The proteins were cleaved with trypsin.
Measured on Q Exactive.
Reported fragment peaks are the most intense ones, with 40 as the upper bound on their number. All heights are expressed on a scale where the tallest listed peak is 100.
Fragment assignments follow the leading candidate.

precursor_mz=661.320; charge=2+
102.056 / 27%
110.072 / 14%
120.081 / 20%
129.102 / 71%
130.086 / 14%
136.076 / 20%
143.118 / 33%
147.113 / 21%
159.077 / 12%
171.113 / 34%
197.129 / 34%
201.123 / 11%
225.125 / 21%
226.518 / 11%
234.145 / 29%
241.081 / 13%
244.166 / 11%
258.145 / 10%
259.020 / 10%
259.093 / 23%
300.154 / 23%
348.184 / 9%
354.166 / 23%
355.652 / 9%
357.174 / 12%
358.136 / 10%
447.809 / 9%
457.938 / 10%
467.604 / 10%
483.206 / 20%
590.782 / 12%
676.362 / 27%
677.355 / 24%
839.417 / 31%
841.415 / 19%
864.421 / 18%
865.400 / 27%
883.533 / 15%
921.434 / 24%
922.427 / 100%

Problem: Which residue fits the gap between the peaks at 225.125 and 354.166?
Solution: The peaks are 129.041 apart, matching glutamate (E) with residue mass 129.043.

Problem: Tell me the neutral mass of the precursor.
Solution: Applying (m/z − 1.00728) × 2 yields 1320.625 Da.

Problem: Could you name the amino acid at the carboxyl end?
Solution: It is lysine (K).

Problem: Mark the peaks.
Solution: y1 +K (147.113) | y2 +S (234.145) | y3 +N (348.184) | y6 +AEK (676.362) | y7 +Y (839.417) | b2 +(pyro)-QL (225.125) | b3 +E (354.166) | b4 +E (483.206) | y1-H2O (129.102) | y1-NH3 (130.086) | a2 (197.129) | imm(E) (102.056) | imm(Y) (136.076)

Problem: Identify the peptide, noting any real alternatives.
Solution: (pyro)-QLEEYAEKNSK
Posterior probability: 99%
Other possibilities: none close